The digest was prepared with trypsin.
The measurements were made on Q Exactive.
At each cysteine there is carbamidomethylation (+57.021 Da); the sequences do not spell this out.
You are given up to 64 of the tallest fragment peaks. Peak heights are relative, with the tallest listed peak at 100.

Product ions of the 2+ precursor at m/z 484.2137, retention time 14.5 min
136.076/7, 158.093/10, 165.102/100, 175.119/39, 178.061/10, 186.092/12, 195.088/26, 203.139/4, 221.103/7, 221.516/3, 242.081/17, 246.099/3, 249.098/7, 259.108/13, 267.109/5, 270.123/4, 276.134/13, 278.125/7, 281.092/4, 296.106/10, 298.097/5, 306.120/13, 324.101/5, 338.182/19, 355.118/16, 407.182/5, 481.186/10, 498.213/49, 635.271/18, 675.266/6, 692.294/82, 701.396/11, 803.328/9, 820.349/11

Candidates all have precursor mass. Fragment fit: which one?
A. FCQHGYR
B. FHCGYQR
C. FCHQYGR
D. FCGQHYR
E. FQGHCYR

E, that is, FQGHCYR.

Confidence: very high, 99%
Peaks accounted for:
mz,ion
136.076,Y immonium
158.093,y1-NH3+
175.119,y1+
195.088,internal-GH
259.108,b2-NH3+
276.134,b2+
296.106,internal-CY-CO
298.097,internal-HC
324.101,internal-CY
338.182,y2+
355.118,internal-GHC
481.186,y3-NH3+
498.213,y3+
635.271,y4+
675.266,y5-NH3+
692.294,y5+
803.328,y6-NH3+
820.349,y6+